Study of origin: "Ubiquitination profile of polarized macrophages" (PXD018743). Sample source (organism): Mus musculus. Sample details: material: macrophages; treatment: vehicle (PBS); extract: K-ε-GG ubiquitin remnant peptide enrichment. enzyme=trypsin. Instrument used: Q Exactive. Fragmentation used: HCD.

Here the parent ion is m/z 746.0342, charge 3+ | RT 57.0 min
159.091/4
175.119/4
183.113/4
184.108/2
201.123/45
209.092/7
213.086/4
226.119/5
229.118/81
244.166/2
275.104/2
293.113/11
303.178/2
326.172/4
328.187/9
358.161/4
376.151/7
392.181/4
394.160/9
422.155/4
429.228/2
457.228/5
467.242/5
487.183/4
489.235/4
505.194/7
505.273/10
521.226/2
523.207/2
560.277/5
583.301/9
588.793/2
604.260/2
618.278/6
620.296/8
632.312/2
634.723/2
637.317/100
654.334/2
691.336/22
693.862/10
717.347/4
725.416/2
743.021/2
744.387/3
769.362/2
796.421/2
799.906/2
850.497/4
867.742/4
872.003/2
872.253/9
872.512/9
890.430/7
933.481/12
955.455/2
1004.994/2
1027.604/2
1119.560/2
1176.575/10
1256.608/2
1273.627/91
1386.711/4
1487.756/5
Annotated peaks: 175.119 [y1], 303.178 [y3], 505.273 [y5], 691.336 [y7], 933.481 [y8], 467.242 [y8^2], 1119.560 [y9], 560.277 [y9^2], 1176.575 [y10], 588.793 [y10^2], 1273.627 [y11], 637.317 [y11^2], 1386.711 [y12], 693.862 [y12^2], 1487.756 [y13], 744.387 [y13^2], 890.430 [y15^2], 229.118 [b2], 328.187 [b3], 457.228 [b4], 620.296 [b5], 1256.608 [y11-NH3], 799.906 [b13-H2O^2], 201.123 [a2], 275.104 [int. EY-H2O], 293.113 [int. EY], 358.161 [int. EVE], 376.151 [int. YET-H2O], 392.181 [int. VEY], 394.160 [int. YET], 422.155 [int. EYE], 521.226 [int. EVEY], 523.207 [int. EYET], 583.301 [int. PGWK[GG]], 654.334 [int. PGWK[GG]A], 769.362 [int. PGWK[GG]AD], 159.091 [W immonium]
Rank 1: VEVEYETLPGWK[GG]ADTTGAR, near certain
Protein match: Adenylosuccinate synthetase isozyme 1 (Adss1, P28650) | Observed mass: 2235.081 Da | Order not fixed by the main ion series: V1-E2, A13-D14, G17-A18